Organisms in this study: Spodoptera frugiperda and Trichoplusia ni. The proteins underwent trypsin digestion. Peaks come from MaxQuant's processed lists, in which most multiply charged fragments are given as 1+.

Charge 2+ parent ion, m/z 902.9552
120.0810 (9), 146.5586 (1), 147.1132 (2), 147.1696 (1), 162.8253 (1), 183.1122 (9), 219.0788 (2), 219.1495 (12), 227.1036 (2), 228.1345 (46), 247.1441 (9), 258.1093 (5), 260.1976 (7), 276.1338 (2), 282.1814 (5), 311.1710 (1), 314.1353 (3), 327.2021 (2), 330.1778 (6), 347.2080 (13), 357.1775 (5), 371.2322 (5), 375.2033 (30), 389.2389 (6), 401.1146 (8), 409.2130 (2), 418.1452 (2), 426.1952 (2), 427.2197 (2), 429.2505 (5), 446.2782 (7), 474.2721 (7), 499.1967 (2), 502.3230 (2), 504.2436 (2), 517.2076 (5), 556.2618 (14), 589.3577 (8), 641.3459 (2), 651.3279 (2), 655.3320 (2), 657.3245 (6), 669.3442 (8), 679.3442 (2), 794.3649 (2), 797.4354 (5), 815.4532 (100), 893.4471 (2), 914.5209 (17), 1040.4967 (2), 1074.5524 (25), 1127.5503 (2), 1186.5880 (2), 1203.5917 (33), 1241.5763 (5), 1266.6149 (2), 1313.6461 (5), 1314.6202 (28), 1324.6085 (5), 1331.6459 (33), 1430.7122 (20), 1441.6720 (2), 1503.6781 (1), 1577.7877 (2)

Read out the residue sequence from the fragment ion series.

Charge 2+ and m/z 902.9552 put the neutral mass of the precursor at 1803.896 Da.

Here is the y series, read from the C-terminus and starting from water plus a proton (19.018):
y1 147.1132: +128.0954 = K
y2 260.1976: +113.0844 = L/I
y3 389.2389: +129.0413 = E
y4 502.3230: +113.0841 = L/I
y5 589.3577: +87.0347 = S
y7 815.4532: +226.0955 = a gap (could be E + P, in either order)
y8 914.5209: +99.0677 = V
y9 1074.5524: +160.0315 = C(+57.02)
y10 1203.5917: +129.0393 = E
y11 1331.6459: +128.0542 = Q
y12 1430.7122: +99.0663 = V
y13 1577.7877: +147.0755 = F
Final y -> MH+: 227.12 = a gap (could be L/I + N, or Q + V, in either order)

For the b series, read from the N-terminus and start from a proton (1.007):
b? 228.1345: +227.1272 = a gap (could be A + R, or L/I + N, or Q + V, in either order)
b? 375.2033: +147.0688 = F
b? 474.2721: +99.0688 = V

Putting the steps together: [gap 227.1272]FVQEC[Carbamidomethyl]V[gap 226.0955]SLELK. This is not a full sequence. Leu and Ile weigh the same, so both are written L.

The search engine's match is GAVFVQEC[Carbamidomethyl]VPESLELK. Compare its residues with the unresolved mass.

- GAV: calculated 227.127, observed 227.1272
- PE: calculated 226.095, observed 226.0955
Calculated mass 1803.908 Da; observed 1803.896 Da.

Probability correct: 0.90
Interpreted peaks:
120.0810	immonium F
147.1132	y1
219.1495	VF-CO internal
227.1036	PE internal
228.1345	b3
247.1441	VF internal
258.1093	QE internal
260.1976	y2
314.1353	PES internal
347.2080	a4
357.1775	VQE internal
371.2322	y3-H2O
375.2033	b4
389.2389	y3
427.2197	PESL internal
446.2782	a5
474.2721	b5
502.3230	y4
504.2436	FVQE internal
517.2076	VQEC[Carbamidomethyl] internal
556.2618	PESLE internal
589.3577	y5
657.3245	y11-H2O^2+
669.3442	PESLEL internal
797.4354	y7-H2O
815.4532	y7
914.5209	y8
1074.5524	y9
1203.5917	y10
1313.6461	y11-H2O
1314.6202	y11-NH3
1331.6459	y11
1430.7122	y12
1577.7877	y13